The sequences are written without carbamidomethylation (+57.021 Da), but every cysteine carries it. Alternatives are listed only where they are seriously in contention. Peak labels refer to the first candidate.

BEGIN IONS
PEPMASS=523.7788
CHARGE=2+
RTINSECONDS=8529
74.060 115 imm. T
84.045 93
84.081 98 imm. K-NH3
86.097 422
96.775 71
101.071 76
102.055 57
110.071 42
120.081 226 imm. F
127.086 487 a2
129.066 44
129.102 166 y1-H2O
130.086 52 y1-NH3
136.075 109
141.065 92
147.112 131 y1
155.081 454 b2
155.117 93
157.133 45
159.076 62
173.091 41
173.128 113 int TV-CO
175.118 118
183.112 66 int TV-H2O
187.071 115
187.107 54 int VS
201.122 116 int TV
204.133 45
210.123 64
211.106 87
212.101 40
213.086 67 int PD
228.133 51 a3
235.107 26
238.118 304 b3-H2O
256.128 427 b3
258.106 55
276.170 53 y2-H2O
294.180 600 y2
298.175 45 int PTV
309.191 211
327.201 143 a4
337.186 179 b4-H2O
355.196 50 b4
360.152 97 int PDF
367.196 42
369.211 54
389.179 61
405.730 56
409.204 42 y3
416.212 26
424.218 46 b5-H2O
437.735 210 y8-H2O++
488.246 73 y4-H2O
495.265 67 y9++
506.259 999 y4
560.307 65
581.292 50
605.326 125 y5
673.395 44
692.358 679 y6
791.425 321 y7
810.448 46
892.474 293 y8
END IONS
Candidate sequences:
  GPTVSVPDFK, probability 99%
Share of listed intensity explained: 74% | Bonds covered: 9 of 9 | Observed mass: 1045.543 Da | Peptide ends: one end was not made by the enzyme

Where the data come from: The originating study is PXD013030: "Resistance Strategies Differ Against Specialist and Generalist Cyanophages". Experimental condition: organism: Synechococcus; treatment: cyanophage infection. Protein digestion was performed with trypsin. Fragment spectra were generated by HCD and measured on Q Exactive.